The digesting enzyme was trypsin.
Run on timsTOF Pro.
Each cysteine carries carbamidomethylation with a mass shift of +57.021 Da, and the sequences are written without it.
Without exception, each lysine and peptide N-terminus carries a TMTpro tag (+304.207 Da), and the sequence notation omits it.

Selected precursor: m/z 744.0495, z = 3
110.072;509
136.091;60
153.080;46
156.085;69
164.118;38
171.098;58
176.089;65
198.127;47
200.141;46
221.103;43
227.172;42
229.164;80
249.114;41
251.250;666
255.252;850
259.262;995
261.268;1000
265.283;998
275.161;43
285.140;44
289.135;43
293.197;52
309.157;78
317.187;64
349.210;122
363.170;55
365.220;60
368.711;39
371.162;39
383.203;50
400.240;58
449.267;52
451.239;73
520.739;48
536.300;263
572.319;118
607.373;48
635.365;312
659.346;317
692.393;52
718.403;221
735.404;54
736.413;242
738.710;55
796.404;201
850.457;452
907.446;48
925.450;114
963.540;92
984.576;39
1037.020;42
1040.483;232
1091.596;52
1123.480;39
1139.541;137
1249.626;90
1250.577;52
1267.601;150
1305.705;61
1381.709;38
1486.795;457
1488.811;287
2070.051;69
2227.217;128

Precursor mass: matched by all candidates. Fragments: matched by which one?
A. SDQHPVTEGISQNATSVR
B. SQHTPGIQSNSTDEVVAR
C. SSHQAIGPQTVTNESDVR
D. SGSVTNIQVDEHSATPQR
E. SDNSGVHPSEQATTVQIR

Selected: D, SGSVTNIQVDEHSATPQR.

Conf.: confident
Assigned peaks: 110.072 is immonium H; 383.203 is y3-NH3+; 449.267 is b2+; 520.739 is y9++; 536.300 is b3+; 572.319 is y5+; 607.373 is a4+; 635.365 is b4+; 659.346 is y6+; 718.403 is b5-H2O+; 736.413 is b5+; 796.404 is y7+; 850.457 is b6+; 907.446 is y8-H2O+; 925.450 is y8+; 963.540 is b7+; 1040.483 is y9+; 1091.596 is b8+; 1139.541 is y10+; 1250.577 is y11-NH3+; 1267.601 is y11+; 1305.705 is b10+